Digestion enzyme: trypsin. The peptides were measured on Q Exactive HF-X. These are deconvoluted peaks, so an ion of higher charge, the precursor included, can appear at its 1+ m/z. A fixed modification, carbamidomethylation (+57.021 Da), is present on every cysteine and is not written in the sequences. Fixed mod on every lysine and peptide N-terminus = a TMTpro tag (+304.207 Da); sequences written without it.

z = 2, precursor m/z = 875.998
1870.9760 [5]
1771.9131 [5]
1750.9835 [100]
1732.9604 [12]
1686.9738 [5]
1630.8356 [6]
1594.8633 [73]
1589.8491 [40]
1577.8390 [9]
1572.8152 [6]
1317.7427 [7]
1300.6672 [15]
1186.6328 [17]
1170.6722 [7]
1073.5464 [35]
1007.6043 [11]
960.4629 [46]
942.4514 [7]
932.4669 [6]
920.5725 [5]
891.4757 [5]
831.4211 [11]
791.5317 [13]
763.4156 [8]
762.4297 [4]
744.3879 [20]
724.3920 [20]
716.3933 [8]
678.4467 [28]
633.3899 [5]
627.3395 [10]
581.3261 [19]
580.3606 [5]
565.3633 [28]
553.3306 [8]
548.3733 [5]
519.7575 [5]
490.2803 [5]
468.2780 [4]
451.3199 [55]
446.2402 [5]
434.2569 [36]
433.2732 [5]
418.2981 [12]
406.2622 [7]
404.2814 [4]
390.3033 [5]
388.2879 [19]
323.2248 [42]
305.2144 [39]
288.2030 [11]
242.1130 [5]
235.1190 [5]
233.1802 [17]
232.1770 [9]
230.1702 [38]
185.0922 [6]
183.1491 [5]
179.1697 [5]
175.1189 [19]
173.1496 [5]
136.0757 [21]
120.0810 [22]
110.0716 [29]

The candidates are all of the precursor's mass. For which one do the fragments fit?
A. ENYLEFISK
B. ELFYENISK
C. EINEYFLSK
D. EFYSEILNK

Option D. Counting the matched b and y ions gives 4 for A, 4 for B, 4 for C and 16 for D.

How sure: almost certain, 99%
Ion assignments:
m/z 1750.9835: precursor
m/z 451.3199: y1
m/z 960.4629: b5
m/z 305.2144: cleaved tag
m/z 434.2569: b1
m/z 1073.5464: b6
m/z 565.3633: y2
m/z 678.4467: y3
m/z 120.0810: imm(F)
m/z 136.0757: imm(Y)
m/z 744.3879: b3
m/z 581.3261: b2
m/z 1186.6328: b7
m/z 1300.6672: b8
m/z 791.5317: y4
m/z 1007.6043: y6
m/z 831.4211: b4
m/z 716.3933: a3
m/z 553.3306: a2
m/z 942.4514: b5-H2O
m/z 1170.6722: y7
m/z 406.2622: a1
m/z 1317.7427: y8
m/z 932.4669: a5
m/z 920.5725: y5